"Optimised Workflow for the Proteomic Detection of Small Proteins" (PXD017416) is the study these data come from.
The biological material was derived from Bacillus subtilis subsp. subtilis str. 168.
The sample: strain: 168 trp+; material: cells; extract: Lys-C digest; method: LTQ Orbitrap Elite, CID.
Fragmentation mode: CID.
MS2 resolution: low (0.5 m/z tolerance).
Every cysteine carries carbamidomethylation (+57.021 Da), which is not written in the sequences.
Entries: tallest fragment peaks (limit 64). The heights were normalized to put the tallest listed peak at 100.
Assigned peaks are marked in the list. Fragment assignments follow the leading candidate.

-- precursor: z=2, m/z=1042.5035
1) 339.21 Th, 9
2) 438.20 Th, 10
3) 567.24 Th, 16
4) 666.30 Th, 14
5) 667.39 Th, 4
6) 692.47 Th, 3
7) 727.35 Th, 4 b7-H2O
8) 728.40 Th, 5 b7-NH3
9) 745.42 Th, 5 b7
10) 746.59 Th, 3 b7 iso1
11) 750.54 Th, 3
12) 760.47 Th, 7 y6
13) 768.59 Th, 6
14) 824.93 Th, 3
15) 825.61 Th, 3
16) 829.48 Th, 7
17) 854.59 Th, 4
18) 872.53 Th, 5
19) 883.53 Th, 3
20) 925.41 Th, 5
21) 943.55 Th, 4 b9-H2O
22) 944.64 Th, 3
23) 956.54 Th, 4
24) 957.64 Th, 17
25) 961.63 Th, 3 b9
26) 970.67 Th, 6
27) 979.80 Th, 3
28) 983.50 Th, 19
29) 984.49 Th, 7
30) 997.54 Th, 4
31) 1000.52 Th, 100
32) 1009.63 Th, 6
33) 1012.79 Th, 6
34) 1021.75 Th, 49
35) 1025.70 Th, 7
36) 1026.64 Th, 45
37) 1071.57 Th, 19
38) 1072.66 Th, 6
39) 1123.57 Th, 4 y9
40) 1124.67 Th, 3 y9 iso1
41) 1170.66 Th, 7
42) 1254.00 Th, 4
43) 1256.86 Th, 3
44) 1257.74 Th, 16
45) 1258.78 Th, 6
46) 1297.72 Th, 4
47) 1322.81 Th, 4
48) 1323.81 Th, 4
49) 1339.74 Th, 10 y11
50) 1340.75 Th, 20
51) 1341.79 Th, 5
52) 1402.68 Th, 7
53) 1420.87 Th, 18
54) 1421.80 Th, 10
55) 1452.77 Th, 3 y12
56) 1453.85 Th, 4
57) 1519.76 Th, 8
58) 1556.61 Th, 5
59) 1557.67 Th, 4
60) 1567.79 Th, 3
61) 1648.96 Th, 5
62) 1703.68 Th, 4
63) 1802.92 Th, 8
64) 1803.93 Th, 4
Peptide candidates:
- TVDTTNISETDFDEVVKK(+43.01) (35%)
- TVDTTNISETDFDEVVK(+43.01)K (5%)
Too few site-determining ions to place the modification firmly.
Measured neutral mass: 2082.992 Da